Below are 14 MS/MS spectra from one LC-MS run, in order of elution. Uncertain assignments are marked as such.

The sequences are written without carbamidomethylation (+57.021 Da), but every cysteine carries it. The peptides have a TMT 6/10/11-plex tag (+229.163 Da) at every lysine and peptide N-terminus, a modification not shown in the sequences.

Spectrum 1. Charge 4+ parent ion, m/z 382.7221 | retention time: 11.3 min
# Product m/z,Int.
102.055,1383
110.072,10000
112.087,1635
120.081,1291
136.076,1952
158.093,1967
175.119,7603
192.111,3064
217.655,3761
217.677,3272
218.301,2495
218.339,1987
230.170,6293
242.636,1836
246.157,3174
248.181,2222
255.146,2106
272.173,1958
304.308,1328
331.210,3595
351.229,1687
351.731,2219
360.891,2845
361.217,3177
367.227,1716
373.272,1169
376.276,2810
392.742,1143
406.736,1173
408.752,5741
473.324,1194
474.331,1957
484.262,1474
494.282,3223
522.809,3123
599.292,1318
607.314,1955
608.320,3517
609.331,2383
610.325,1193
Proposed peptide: KN[Deamidated]NIDTHAR, 0.70; alternatively KNN[Deamidated]IDTHAR, 0.25
The site of the modification is ambiguous.
Taxon: Rattus norvegicus
Fragment assignments for the first candidate: 175.119 y1 +R | 246.157 y2 +A | 192.111 y3^2+ +H | 484.262 y4 +T | 242.636 y4^2+ | 599.292 y5 +D | 351.731 b2^2+ +KN[Deamidated] | 408.752 b3^2+ +N | 522.809 b5^2+ +ID | 158.093 y1-NH3 | 110.072 Imm-H | 112.087 Imm-R-NH3 | 230.170 whole tag

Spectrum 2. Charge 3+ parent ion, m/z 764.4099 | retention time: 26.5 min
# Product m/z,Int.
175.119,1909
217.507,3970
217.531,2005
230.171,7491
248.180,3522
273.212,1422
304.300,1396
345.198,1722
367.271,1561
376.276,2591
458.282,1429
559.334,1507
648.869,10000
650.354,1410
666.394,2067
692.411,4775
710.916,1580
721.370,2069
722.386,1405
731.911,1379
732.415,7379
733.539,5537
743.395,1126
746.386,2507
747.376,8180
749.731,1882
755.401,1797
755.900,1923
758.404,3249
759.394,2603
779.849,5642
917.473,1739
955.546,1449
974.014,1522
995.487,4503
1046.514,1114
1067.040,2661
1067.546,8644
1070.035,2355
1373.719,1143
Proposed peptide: DLTTGYDSNQPDKK with a sodium ion in place of a proton (+21.982 Da); the site is not settled, 0.40
Fragment assignments: 376.276 y1 +K | 733.539 y2 +K | 367.271 y2^2+ | 648.869 y7^2+ | 917.473 y12^2+ | 974.014 y13^2+ +L | 345.198 b1 +D | 458.282 b2 +L | 559.334 b3 +T | 995.487 b7 | 758.404 precursor-H2O^3+ | 230.171 whole tag

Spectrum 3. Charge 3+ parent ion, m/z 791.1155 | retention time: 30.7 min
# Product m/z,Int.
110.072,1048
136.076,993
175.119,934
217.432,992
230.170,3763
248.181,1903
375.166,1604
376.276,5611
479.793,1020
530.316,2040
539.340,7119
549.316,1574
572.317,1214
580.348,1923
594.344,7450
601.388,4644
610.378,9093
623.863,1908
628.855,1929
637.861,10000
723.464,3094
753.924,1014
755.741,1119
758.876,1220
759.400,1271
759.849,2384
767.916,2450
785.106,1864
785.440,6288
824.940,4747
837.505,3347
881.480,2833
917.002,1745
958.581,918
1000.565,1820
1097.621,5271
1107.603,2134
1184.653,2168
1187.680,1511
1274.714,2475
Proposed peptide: KQENTQSPYNLAYK, 0.99
Modified residues: only the fixed ones
Calculated mass: 2370.3152 Da
Taxon: Rattus norvegicus
Fragment assignments: 376.276 y1 +K | 539.340 y2 +Y | 610.378 y3 +A | 723.464 y4 +L | 837.505 y5 +N | 1000.565 y6 +Y | 1097.621 y7 +P | 549.316 y7^2+ | 1184.653 y8 +S | 958.581 b4 | 479.793 b4^2+ | 530.316 b5^2+ +T | 1187.680 b6 +Q | 594.344 b6^2+ | 1274.714 b7 +S | 637.861 b7^2+ | 767.916 b9^2+ +PY | 824.940 b10^2+ +N | 881.480 b11^2+ +L | 917.002 b12^2+ +A | 628.855 b7-H2O^2+ | 759.400 b9-NH3^2+ | 785.106 precursor-H2O^3+ | 785.440 precursor-NH3^3+ | 375.166 int. PYN | 136.076 Imm-Y | 230.170 whole tag

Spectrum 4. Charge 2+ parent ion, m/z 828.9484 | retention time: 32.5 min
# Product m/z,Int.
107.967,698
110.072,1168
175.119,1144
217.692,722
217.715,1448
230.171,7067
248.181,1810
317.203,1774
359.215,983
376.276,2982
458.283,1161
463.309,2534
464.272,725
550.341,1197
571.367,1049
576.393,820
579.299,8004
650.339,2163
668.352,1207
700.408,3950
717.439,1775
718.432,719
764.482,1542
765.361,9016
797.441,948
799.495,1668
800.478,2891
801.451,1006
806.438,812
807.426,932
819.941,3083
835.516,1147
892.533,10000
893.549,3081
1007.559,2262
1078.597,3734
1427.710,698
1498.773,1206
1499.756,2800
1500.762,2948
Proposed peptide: SFDAN[Deamidated]GASTLSK, 0.99
Modified residues: deamidation on N5
Calculated mass: 1655.8772 Da
Taxon: Rattus norvegicus
Fragment assignments: 376.276 y1 +K | 463.309 y2 +S | 576.393 y3 +L | 835.516 y6 +AST | 892.533 y7 +G | 1007.559 y8 +N[Deamidated] | 1078.597 y9 +A | 317.203 b1 +S | 464.272 b2 +F | 579.299 b3 +D | 650.339 b4 +A | 765.361 b5 +N[Deamidated] | 819.941 precursor-H2O^2+ | 230.171 whole tag

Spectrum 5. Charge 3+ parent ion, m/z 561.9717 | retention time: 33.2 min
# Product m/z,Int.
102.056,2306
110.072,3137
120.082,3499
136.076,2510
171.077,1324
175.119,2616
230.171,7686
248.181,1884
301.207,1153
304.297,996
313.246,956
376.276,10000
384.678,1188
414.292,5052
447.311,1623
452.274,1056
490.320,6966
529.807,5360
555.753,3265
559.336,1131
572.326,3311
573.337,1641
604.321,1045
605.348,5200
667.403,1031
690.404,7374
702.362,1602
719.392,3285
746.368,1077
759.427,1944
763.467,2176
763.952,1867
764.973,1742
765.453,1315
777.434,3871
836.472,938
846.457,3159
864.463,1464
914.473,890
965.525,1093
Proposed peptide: ALFESSTNN[Deamidated]NK, 0.95
Modified residues: deamidation on N9
Calculated mass: 1682.8881 Da
Fragment assignments: 376.276 y1 +K | 490.320 y2 +N | 605.348 y3 +N[Deamidated] | 719.392 y4 +N | 301.207 b1 +A | 414.292 b2 +L | 690.404 b4 +FE | 777.434 b5 +S | 864.463 b6 +S | 965.525 b7 +T | 702.362 y4-NH3 | 759.427 b5-H2O | 846.457 b6-H2O | 836.472 a6 | 102.056 Imm-E | 120.082 Imm-F | 230.171 whole tag

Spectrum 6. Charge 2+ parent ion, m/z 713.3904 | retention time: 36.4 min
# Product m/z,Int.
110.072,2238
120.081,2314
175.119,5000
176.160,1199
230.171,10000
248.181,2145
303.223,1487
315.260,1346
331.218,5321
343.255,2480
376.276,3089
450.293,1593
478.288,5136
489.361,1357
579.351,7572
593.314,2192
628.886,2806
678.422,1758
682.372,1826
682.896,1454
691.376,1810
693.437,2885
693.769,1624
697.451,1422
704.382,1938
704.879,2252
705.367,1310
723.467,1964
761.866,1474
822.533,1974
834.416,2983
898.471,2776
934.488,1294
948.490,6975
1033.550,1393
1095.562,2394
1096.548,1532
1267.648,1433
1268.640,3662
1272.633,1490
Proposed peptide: TFPGGSGTVFAR, 0.80
Fragment assignments: 175.119 y1 +R | 948.490 y10 | 1095.562 y11 +F | 331.218 b1 +T | 478.288 b2 +F | 934.488 b8 | 1033.550 b9 +V | 834.416 y9-NH3 | 303.223 a1 | 450.293 a2 | 704.382 precursor-H2O^2+ | 704.879 precursor-NH3^2+ | 120.081 Imm-F | 230.171 whole tag

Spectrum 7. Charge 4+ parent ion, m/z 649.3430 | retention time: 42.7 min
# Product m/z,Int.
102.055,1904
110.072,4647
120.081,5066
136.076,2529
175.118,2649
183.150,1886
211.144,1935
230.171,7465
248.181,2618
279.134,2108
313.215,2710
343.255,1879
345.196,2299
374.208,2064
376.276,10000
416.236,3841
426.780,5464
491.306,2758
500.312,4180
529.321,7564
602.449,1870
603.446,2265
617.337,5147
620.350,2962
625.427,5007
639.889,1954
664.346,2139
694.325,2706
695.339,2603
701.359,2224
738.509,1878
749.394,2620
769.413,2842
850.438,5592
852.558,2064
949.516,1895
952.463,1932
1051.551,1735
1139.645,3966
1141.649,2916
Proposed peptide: ADIPSNETPLYLVNHGESGPVR, 0.90
Modified residues: only the fixed ones
Calculated mass: 2593.3339 Da
Fragment assignments: 175.118 y1 +R | 701.359 y7 | 952.463 y9 +NH | 664.346 y12^2+ +YLV | 769.413 y14^2+ +PL | 416.236 b2 +AD | 529.321 b3 +I | 374.208 int. PLY | 102.055 Imm-E | 110.072 Imm-H | 136.076 Imm-Y | 230.171 whole tag

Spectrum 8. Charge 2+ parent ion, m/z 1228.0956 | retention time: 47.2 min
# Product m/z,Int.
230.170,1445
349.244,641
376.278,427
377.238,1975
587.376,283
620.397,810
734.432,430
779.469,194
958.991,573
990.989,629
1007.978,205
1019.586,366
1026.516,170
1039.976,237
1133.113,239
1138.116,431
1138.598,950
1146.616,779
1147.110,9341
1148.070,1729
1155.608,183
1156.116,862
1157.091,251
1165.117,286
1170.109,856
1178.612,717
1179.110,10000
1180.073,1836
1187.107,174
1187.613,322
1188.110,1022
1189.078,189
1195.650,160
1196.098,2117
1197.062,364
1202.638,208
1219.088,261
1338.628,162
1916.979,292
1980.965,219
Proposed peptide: FPLM[Oxidation]YEENS[Phospho]RENPFK, 0.95
Modified residues: oxidation on M4 and phosphorylation on S9
Calculated mass: 2454.1696 Da
Fragment assignments: 376.278 y1 +K | 620.397 y3 +PF | 734.432 y4 +N | 1019.586 y6 +RE | 1039.976 y14^2+ | 377.238 b1 +F | 587.376 b3 +PL | 1026.516 b6 +M[Oxidation]YE | 1202.638 y8-H3PO4 | 1980.965 y14-H3PO4 | 990.989 y14-H3PO4^2+ | 1007.978 y14-CH4SO^2+ | 1338.628 b9-H3PO4 | 349.244 a1 | 1179.110 precursor-H3PO4^2+ | 1196.098 precursor-CH4SO^2+ | 1219.088 precursor-H2O^2+ | 230.170 whole tag

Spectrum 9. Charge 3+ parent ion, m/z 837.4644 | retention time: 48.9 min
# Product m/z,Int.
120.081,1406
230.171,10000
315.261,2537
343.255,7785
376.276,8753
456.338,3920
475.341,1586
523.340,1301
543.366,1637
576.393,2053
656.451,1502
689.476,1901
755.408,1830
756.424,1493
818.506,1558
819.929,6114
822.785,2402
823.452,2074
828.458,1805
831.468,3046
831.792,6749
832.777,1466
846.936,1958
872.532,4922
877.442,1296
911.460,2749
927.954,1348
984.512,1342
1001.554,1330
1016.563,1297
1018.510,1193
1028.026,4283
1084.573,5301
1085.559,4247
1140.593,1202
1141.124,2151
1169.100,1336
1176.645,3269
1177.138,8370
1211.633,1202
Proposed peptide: LISLTDENALAGNEELTVK with a sodium ion in place of a proton (+21.982 Da) (unlocalised), 0.90
Taxon: Rattus norvegicus
Fragment assignments: 376.276 y1 +K | 475.341 y2 +V | 576.393 y3 +T | 689.476 y4 +L | 818.506 y5 +E | 1140.593 y8 +GNE[Cation:Na] | 1211.633 y9 +A | 755.408 y12^2+ +NAL | 819.929 y13^2+ +E | 877.442 y14^2+ +D | 927.954 y15^2+ +T | 984.512 y16^2+ +L | 1028.026 y17^2+ +S | 1084.573 y18^2+ +I | 343.255 b1 +L | 456.338 b2 +I | 543.366 b3 +S | 656.451 b4 +L | 872.532 b6 +TD | 1001.554 b7 +E | 315.261 a1 | 831.468 precursor-H2O^3+ | 831.792 precursor-NH3^3+ | 230.171 whole tag

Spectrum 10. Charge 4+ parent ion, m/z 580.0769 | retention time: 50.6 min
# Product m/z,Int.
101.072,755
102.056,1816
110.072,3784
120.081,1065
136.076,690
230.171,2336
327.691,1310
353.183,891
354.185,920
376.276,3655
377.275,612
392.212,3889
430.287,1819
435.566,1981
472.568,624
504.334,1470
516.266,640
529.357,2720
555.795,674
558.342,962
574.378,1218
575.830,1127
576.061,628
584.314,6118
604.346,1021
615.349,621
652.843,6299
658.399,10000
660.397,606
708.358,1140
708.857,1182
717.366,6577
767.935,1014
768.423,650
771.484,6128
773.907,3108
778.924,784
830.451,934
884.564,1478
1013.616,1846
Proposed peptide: SLVEIIEHGLVDEQQK and a sodium ion in place of a proton (+21.982 Da), position not fixed by the fragments, 0.90
Taxon: Rattus norvegicus
Fragment assignments: 376.276 y1 +K | 504.334 y2 +Q | 392.212 y4^2+ +E[Cation:Na]Q | 555.795 y7^2+ +LVD | 584.314 y8^2+ +G | 652.843 y9^2+ +H | 435.566 y9^3+ | 717.366 y10^2+ +E | 773.907 y11^2+ +I | 516.266 y11^3+ | 830.451 y12^2+ +I | 430.287 b2 +SL | 529.357 b3 +V | 658.399 b4 +E | 771.484 b5 +I | 884.564 b6 +I | 1013.616 b7 +E | 575.830 b8^2+ +H | 604.346 b9^2+ +G | 767.935 b12^2+ +LVD | 708.358 y10-H2O^2+ | 708.857 y10-NH3^2+ | 101.072 Imm-Q | 102.056 Imm-E | 110.072 Imm-H | 230.171 whole tag

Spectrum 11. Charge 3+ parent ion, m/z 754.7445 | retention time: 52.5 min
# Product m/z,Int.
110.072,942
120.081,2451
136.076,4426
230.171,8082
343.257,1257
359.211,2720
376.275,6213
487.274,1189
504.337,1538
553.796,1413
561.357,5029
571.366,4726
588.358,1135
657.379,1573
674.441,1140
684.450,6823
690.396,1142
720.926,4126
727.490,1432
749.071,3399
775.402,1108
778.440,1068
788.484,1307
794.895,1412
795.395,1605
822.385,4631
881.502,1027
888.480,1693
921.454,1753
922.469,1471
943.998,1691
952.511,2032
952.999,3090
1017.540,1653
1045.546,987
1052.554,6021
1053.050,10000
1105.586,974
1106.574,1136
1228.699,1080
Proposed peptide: unknown

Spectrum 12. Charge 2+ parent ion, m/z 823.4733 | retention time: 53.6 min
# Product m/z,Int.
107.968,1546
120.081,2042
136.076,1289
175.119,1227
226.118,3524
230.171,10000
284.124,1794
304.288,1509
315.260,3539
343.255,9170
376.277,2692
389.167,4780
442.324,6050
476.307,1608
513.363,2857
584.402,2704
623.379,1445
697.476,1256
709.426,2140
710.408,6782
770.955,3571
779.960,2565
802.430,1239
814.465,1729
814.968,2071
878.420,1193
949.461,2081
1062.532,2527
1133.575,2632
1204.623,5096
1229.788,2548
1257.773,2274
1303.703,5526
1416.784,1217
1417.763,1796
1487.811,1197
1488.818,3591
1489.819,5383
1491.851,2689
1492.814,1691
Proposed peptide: none found

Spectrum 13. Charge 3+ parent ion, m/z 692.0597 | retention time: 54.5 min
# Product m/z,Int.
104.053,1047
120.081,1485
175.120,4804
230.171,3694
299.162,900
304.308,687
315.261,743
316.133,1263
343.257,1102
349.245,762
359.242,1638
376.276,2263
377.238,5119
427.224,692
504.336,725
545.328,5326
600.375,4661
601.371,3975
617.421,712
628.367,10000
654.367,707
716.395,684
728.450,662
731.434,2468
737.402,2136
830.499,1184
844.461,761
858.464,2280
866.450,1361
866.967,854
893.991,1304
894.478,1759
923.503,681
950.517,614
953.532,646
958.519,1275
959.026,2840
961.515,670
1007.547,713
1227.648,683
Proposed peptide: no confident match

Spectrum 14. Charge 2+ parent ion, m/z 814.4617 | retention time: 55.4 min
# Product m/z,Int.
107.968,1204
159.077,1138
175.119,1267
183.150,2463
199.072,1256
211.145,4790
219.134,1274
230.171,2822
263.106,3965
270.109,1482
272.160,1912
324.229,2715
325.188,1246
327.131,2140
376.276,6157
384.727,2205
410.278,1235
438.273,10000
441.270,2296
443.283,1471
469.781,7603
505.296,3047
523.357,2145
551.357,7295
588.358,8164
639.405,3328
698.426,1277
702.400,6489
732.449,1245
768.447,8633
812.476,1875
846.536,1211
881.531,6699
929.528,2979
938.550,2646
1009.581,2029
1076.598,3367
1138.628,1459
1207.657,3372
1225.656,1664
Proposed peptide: VNPVEIGAESLASL, 0.99
Modified residues: only the fixed ones
Calculated mass: 1626.9031 Da
Fragment assignments: 219.134 y2 +SL | 443.283 b2 +VN | 639.405 b4 +PV | 768.447 b5 +E | 881.531 b6 +I | 938.550 b7 +G | 1009.581 b8 +A | 1138.628 b9 +E | 1225.656 b10 +S | 272.160 y3-H2O | 1207.657 b10-H2O | 230.171 whole tag

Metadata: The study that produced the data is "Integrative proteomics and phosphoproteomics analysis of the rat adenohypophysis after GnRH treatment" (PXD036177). In terms of species, the sample is from Rattus norvegicus. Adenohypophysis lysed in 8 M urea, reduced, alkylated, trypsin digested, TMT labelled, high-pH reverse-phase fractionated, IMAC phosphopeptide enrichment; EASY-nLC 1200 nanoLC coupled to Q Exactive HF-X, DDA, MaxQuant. Conditions of this sample: material: adenohypophysis; multiplexed conditions: negative control and GnRH (gonadorelin) treated. Peptides were produced with trypsin as the protease. Fragmentation was carried out by HCD.